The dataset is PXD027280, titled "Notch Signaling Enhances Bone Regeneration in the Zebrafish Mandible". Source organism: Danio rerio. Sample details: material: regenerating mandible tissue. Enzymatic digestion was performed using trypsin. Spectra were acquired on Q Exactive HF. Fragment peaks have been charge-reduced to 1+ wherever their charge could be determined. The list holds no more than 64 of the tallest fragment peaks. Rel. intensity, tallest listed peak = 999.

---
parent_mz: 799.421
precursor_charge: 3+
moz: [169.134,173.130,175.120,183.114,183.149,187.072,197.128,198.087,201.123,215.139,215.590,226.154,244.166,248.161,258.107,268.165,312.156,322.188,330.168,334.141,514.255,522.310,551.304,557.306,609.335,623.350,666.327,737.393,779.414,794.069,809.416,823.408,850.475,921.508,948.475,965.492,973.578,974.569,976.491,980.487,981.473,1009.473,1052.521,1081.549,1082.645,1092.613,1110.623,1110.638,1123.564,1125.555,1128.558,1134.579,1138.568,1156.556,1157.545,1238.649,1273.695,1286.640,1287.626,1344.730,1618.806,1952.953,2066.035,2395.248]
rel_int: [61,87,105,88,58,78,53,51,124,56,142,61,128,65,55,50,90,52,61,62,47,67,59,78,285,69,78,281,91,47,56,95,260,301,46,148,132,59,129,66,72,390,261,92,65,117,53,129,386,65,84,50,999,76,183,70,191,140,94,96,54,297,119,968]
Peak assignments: b2+ 226.154 | y2+ 248.161 | int(PGL) 268.165 | int(IDT-H2O) 312.156 | int(IDT) 330.168 | y5+ 551.304 | y6+ 666.327 | y7+ 779.414 | b14++ 809.416 | y8-NH3+ 948.475 | y8+ 965.492 | b9+ 973.578 | y9+ 1052.521 | b10-H2O+ 1092.613 | b10+ 1110.638 | y10+ 1123.564 | y20++ 1134.579 | b11+ 1273.695 | y11+ 1286.640 | b12+ 1344.730
Best candidate: KPGLYTIISHYASWIDTTTTK
Probability: 99%
Intensity explained: 26%; Bond coverage: 11 of 20; Species: Danio rerio; Observed mass: 2395.241 Da; Order not fixed by the main ion series: G3-S9, T20-K21